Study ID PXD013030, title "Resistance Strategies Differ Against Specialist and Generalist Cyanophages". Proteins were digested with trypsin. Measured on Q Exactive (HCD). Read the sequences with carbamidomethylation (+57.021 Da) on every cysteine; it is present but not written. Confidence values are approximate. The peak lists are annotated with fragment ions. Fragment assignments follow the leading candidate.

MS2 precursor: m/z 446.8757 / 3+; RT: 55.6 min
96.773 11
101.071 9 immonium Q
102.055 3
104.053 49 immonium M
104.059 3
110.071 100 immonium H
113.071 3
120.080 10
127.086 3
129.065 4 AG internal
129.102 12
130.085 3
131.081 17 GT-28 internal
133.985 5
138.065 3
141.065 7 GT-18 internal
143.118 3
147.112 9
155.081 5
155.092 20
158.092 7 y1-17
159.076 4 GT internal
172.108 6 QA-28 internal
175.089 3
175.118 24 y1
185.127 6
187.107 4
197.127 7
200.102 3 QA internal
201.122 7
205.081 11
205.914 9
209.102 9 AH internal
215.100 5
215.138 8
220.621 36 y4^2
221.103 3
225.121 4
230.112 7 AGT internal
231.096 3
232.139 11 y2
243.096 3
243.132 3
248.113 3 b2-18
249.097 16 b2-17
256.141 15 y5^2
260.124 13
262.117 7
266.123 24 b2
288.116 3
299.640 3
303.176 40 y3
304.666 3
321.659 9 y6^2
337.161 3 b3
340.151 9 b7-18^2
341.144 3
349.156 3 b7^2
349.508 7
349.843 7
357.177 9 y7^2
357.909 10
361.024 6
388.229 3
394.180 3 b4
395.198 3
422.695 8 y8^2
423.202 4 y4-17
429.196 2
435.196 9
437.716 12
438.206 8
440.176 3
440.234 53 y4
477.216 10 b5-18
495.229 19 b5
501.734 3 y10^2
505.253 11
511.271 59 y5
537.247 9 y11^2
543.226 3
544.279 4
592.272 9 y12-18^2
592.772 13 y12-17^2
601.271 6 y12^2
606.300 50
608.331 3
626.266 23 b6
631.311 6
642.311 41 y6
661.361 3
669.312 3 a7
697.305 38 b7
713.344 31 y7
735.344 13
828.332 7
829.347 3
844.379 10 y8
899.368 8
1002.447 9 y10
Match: HQAGTMAMAHAGR, firm
Modified residues: none | Formula: C53H87N21O16S2 | Precursor error: -2.1 ppm | Explained intensity: 67% | Bonds covered: 12 of 12 | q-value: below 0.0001 | Precursor neutral mass: 1337.605 Da